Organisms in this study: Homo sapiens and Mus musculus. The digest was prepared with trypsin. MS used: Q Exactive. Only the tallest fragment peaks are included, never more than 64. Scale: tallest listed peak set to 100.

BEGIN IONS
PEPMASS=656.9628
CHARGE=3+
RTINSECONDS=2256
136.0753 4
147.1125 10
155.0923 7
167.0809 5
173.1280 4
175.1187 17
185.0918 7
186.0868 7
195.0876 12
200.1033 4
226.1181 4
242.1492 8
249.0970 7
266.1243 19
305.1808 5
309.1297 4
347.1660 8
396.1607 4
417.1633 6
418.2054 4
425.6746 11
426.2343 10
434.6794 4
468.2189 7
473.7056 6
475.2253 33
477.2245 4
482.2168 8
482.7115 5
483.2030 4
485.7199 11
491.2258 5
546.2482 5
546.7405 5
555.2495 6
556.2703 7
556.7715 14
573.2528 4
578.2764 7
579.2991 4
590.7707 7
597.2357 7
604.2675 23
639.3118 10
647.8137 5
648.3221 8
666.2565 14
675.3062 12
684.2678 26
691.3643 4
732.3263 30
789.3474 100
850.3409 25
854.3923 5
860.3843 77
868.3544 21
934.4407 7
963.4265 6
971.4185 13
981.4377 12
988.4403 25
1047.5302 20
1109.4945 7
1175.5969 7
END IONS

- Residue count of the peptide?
  It has 21 residues.

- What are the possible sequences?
  GHNSSNSPSLQAGGAEGAGDR
Reliability: firm

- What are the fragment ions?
  y1 at 175.1187; y3 at 347.1660; y4 at 418.2054; y5 at 475.2253; y6 at 604.2675; y7 at 675.3062; y8 at 732.3263; y9 at 789.3474; y10 at 860.3843; y11 at 988.4403; b2 at 195.0876; b3 at 309.1297; b4 at 396.1607; b6 at 597.2357; b7 at 684.2678; b9 at 868.3544; b9 2+ at 434.6794; b10 at 981.4377; b10 2+ at 491.2258; b11 at 1109.4945; b11 2+ at 555.2495; b12 2+ at 590.7707; y11-NH3 at 971.4185; y11-H2O 2+ at 485.7199; b7-H2O at 666.2565; b9-H2O at 850.3409; b9-H2O 2+ at 425.6746; b10-H2O at 963.4265; b10-H2O 2+ at 482.2168; b10-NH3 2+ at 482.7115; b11-H2O 2+ at 546.2482; b11-NH3 2+ at 546.7405; int(SP-H2O) at 167.0809; int(SP) at 185.0918; int(AGG) at 186.0868; int(QA) at 200.1033; int(LQ) at 242.1492; int(PSLQ) at 426.2343

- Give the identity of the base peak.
  m/z 789.3474 corresponds to y9, i.e. the last 9 residues (GGAEGAGDR), charge 1+.

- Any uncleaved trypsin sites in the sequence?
  No, none.